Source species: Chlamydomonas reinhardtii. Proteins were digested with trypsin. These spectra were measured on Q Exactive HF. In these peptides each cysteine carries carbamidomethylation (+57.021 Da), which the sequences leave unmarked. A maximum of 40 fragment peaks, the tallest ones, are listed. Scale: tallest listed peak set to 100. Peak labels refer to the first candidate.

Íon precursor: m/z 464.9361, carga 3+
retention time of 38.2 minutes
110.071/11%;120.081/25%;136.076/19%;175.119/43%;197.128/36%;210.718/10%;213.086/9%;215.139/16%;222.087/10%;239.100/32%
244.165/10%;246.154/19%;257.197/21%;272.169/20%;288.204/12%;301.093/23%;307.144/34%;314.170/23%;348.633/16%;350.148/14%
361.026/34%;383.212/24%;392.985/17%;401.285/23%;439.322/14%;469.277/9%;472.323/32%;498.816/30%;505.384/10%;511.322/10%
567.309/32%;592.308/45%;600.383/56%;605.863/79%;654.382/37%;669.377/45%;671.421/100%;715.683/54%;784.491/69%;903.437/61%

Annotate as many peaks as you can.
imm. H: 110.071
y1: 175.119
a2: 215.139
y2: 288.204
y3: 401.285
y4: 472.323
y5: 600.383
y6-NH3: 654.382
y6: 671.421
y7: 784.491

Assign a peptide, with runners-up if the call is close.
ELQTHLAQALLR - near certain

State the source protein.
Uncharacterized protein (CHLRE_12g533351v5, A0A2K3D4Y8), residues 975 to 986.